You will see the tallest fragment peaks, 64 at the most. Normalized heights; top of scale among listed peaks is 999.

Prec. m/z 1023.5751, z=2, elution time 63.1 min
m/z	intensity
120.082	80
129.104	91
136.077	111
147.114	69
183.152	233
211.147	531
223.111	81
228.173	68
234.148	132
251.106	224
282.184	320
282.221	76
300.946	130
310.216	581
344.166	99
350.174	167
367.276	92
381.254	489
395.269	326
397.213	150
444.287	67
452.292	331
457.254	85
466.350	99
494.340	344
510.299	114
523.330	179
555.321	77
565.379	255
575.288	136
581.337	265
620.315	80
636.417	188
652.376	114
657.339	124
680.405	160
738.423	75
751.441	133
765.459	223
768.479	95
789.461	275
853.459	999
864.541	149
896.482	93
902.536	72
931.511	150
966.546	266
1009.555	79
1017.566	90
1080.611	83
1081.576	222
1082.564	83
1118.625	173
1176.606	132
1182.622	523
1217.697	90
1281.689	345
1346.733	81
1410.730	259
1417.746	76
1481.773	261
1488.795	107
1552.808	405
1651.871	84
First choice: ALPLVAAEVTDIPVM(ox)LYSK (firm, 99%)
PTMs: oxidation on M15
Monoisotopic mass: 2045.1119 Da
Explained intensity: 79%
Backbone bonds with an ion: 16 of 18
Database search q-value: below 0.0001
Source protein: Thiamine-binding protein (KII88_06190, A0AB35G0B9)
Taxon: Leuconostoc gelidum
Precursor neutral mass: 2045.136 Da
Residues the ladder does not order: A1-L2, P13-V14
Peaks accounted for: [(147.11, "y1"), (234.15, "y2"), (397.21, "y3"), (510.30, "y4"), (657.34, "y5"), (853.46, "y7"), (966.55, "y8"), (1081.58, "y9"), (1182.62, "y10"), (1281.69, "y11"), (1410.73, "y12"), (1481.77, "y13"), (1552.81, "y14"), (1651.87, "y15"), (931.51, "y17^2+"), (282.18, "b3"), (395.27, "b4"), (494.34, "b5"), (565.38, "b6"), (636.42, "b7"), (765.46, "b8"), (1080.61, "b11"), (129.10, "y1-H2O"), (789.46, "y7-CH4SO"), (1118.63, "y10-CH4SO"), (1217.70, "y11-CH4SO"), (1346.73, "y12-CH4SO"), (367.28, "a4"), (183.15, "int LP-CO"), (211.15, "int LP"), (223.11, "int YS-CO"), (251.11, "int YS"), (310.22, "int PLV"), (344.17, "int PVM(ox)"), (381.25, "int PLVA"), (452.29, "int PLVAA"), (457.25, "int IPVM(ox)"), (581.34, "int PLVAAE"), (620.32, "int PVM(ox)LY"), (136.08, "imm. Y")]

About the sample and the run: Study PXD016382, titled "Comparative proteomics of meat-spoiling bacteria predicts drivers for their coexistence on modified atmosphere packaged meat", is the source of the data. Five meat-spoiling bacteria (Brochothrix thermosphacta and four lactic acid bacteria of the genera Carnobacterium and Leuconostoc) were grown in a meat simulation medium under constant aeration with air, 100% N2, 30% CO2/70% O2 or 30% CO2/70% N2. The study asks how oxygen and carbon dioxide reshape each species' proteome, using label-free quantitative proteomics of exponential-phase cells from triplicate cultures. Recorded for this sample: material: bacterial cells; medium: meat simulation medium; time: exponential growth phase. The proteins had been digested by trypsin. The instrument in this experiment was Q Exactive HF-X; ions were fragmented by HCD.